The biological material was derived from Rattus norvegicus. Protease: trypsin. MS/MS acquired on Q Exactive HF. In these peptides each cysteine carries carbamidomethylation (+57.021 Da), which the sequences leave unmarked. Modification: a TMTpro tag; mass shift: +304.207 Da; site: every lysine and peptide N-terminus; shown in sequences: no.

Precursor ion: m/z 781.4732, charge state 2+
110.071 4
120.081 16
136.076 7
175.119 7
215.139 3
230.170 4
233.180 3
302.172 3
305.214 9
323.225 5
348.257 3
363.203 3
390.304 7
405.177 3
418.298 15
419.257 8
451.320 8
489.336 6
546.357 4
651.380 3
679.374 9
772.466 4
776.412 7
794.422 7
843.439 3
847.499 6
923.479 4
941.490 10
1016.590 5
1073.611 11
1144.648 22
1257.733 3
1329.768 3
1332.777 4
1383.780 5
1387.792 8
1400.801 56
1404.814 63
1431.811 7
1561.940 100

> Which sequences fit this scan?
IAGPFGLSLVQR
Est. probability: 99%

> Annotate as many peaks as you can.
120.081 imm(F); 175.119 y1; 305.214 tag ion; 390.304 a1; 418.298 b1; 489.336 b2; 546.357 b3; 772.466 y7; 847.499 b6; 1016.590 y9; 1073.611 y10; 1144.648 y11; 1561.940 precursor

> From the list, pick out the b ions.
b1, b2, b3 and b6.

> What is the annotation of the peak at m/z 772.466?
Assignment for m/z 772.466: y7, i.e. the last 7 residues (GLSLVQR), charge 1+.